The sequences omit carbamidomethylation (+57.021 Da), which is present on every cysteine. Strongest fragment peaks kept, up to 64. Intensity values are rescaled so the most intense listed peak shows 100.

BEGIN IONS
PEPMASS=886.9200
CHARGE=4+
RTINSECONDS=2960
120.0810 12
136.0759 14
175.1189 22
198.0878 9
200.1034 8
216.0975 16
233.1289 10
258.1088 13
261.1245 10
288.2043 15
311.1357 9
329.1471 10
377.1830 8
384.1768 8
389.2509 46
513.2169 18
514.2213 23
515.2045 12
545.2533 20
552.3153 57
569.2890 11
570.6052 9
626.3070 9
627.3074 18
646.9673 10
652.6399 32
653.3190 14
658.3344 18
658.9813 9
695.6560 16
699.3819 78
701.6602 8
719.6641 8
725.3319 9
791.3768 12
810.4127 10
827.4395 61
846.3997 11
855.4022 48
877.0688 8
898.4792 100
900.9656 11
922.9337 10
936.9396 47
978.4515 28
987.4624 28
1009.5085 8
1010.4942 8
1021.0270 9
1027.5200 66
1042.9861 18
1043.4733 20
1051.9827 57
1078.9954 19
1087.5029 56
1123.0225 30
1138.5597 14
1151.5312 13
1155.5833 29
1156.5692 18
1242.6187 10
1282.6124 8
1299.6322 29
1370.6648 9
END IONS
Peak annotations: 120.0810 = immonium F, 136.0759 = immonium Y, 175.1189 = y1, 198.0878 = internal SQ-H2O, 200.1034 = internal AQ, 216.0975 = internal SQ, 233.1289 = a2, 258.1088 = internal EQ, 261.1245 = b2, 288.2043 = y2, 311.1357 = internal QEA-H2O, 329.1471 = internal QEA, 389.2509 = y3, 545.2533 = b4, 552.3153 = y4, 569.2890 = y9-H2O²⁺, 570.6052 = b15³⁺, 658.3344 = b5, 699.3819 = y5, 701.6602 = b18³⁺, 725.3319 = b19³⁺, 791.3768 = b14²⁺, 810.4127 = y6-NH3, 827.4395 = y6, 846.3997 = b15-H2O²⁺, 855.4022 = b15²⁺, 898.4792 = y7, 936.9396 = b16²⁺, 978.4515 = b17-H2O²⁺, 987.4624 = b9, 1009.5085 = y8-H2O, 1010.4942 = y8-NH3, 1027.5200 = y8, 1042.9861 = b18-H2O²⁺, 1043.4733 = b18-NH3²⁺, 1051.9827 = b18²⁺, 1078.9954 = b19-NH3²⁺, 1087.5029 = b19²⁺, 1123.0225 = b20²⁺, 1138.5597 = y9-NH3, 1151.5312 = b21²⁺, 1155.5833 = y9, 1242.6187 = y10, 1282.6124 = y11-NH3, 1299.6322 = y11, 1370.6648 = y12
Putative peptide: PYFHIGSNALNHTEQYTEAAGSQEAQFYTLR as its M+1 isotope [0.90]
Molecular formula: C158H227N43O51 | Calculated monoisotopic mass: 3542.6491 Da | Bonds covered: 20 of 30 | Source protein: Xaa-Arg dipeptidase (PM20D2, Q8IYS1) | Location: 366-396 | Measured neutral mass: 3543.651 Da (M+1 peak)

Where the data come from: Sample: Homo sapiens. Tandem mass spectra were obtained by HCD.